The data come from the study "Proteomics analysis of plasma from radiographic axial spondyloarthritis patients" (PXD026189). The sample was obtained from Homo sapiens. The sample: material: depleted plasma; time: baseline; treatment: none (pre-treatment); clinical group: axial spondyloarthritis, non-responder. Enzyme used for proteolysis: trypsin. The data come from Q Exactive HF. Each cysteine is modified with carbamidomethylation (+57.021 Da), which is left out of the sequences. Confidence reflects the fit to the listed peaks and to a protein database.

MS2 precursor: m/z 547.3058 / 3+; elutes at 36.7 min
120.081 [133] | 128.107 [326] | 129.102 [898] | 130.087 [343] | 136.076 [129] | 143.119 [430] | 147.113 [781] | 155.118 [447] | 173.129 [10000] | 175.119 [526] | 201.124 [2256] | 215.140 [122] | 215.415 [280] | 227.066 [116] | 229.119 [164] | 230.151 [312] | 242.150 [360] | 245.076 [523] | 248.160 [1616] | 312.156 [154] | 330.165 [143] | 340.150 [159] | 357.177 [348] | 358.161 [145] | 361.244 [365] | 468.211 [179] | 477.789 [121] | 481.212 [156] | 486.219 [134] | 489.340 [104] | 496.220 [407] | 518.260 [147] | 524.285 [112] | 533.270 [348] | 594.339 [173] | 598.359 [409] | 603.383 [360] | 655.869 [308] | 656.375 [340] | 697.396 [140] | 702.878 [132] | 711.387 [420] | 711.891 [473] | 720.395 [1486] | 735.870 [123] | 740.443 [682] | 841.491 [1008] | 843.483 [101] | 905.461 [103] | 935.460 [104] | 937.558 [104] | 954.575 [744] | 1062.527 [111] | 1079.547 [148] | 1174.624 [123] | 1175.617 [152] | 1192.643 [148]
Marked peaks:
- 147.113: y1 +K
- 248.160: y2 +T
- 361.244: y3 +I
- 489.340: y4 +K
- 603.383: y5 +N
- 740.443: y6 +H
- 841.491: y7 +T
- 954.575: y8 +L
- 477.789: y8^2
- 598.359: y10^2 +LQ
- 655.869: y11^2 +D
- 720.395: y12^2 +E
- 201.124: b2 +SL
- 330.165: b3 +E
- 129.102: y1-18
- 130.087: y1-17
- 230.151: y2-18
- 711.387: y12-18^2
- 711.891: y12-17^2
- 312.156: b3-18
- 173.129: a2
- 215.140: int LT
- 227.066: int ED-18
- 229.119: int DL
- 242.150: int LQ
- 245.076: int ED
- 340.150: int LED-18
- 357.177: int DLQ
- 358.161: int LED
- 486.219: int EDLQ
- 656.375: y11^2+i
Ranked matches:
* SLEDLQLTHNKITK (confidence 99%)
Modifications: none
Monoisotopic mass: 1638.8941 Da
Error: +0.9 ppm
Bond coverage: 11 of 13
Measured neutral mass: 1638.896 Da